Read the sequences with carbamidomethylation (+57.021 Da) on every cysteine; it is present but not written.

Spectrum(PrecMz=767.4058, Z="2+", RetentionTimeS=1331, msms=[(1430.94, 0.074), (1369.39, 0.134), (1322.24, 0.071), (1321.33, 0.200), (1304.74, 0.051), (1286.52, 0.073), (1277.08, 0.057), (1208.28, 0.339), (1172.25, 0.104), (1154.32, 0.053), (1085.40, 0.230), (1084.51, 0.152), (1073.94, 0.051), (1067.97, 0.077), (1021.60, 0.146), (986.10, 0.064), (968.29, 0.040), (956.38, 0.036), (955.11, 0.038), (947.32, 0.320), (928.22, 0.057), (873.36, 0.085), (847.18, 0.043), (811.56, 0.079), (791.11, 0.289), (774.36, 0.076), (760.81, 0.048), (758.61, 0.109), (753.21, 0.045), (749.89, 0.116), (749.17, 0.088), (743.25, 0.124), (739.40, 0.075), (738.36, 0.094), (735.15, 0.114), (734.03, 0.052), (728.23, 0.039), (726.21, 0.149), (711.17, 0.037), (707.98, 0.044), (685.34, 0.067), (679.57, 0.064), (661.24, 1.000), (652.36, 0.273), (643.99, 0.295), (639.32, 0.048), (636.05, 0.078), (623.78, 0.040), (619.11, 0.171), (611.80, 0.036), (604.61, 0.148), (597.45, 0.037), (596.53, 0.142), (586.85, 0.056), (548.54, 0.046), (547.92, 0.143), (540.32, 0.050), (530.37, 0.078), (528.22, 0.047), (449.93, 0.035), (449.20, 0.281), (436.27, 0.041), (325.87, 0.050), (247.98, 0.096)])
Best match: IVINM[+15.9949]GVGDAVSNTK, 0.99
Modified residues: oxidation on M5; Elemental formula: C64H112N18O23S; Intensity explained: 64%; Cleavages seen: 11 of 14; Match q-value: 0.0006; Protein: Large ribosomal subunit protein uL5 (rplE, A0A2T5IP92); Residues: 34-48; Observed mass: 1532.797 Da; Stretches of unproven order: I1-V2, N4-M5, T14-K15
Ion assignments: [(247.98, "y2"), (325.87, "b3"), (449.20, "y4"), (547.92, "y5"), (604.61, "y12^2"), (619.11, "y6"), (643.99, "b6"), (652.36, "y13-H2O^2"), (661.24, "y13^2"), (726.21, "b7-NH3"), (734.03, "y7"), (743.25, "b7"), (791.11, "y8"), (947.32, "y10"), (968.29, "b10-H2O"), (986.10, "b10"), (1085.40, "b11"), (1154.32, "b12-H2O"), (1172.25, "b12"), (1208.28, "y12"), (1286.52, "b13"), (1321.33, "y13"), (1322.24, "y13 iso1"), (1369.39, "b14-H2O")]

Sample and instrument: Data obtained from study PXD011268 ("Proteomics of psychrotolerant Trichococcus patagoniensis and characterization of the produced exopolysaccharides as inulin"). The sample under study is from Trichococcus patagoniensis. The sample: strain: DSM 18806T; material: cells; treatment: growth at 0 °C; extract: French press lysate, in-gel tryptic digest; fraction: gel slice d. The proteins underwent trypsin digestion. These are CID spectra acquired on LTQ Orbitrap. Fragment tolerance: 0.5 m/z.